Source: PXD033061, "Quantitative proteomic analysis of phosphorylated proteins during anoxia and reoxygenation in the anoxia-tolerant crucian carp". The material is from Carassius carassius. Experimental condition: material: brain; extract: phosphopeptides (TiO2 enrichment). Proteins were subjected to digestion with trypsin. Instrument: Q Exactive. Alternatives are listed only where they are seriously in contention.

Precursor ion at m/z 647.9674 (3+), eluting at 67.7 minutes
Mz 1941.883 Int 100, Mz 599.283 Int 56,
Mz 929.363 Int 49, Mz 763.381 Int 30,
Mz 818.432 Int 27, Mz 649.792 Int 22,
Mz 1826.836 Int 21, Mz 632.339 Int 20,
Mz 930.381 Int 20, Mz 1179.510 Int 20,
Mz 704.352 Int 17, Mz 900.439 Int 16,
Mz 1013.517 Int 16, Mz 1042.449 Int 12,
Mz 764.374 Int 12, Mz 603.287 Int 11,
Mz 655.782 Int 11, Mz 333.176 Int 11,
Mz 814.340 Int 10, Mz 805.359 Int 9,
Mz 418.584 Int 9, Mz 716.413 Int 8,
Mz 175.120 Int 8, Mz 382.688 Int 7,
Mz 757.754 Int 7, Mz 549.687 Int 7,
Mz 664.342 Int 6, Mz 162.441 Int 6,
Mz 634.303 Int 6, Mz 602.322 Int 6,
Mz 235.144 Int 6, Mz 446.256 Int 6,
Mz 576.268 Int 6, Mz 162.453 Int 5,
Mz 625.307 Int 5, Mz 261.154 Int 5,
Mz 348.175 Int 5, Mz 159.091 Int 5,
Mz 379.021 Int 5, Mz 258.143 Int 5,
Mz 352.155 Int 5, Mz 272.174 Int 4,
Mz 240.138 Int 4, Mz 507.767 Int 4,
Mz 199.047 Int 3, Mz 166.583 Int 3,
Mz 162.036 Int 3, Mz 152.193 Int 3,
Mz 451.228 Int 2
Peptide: DNRGDQGADLHMWIGEK (secure, 99%)
Mods: none | Formula: C81H124N26O28S | Calculated mass: 1940.8799 Da | Precursor mass error: +0.2 ppm | Matched intensity: 53% | Cleavages seen: 8 of 16 | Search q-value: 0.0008
What each peak is: imm. W 159.091, y(2)-H2O 258.143, y(3) 333.176, y(4) 446.256, y(5) 632.339, b(12) 2+ 655.782, y(6) 763.381, b(14) 2+ 805.359, b(8) 814.340, y(7) 900.439, b(9) 929.363, y(8) 1013.517, b(10) 1042.449, b(11) 1179.510, y(16) 1826.836, p 1941.883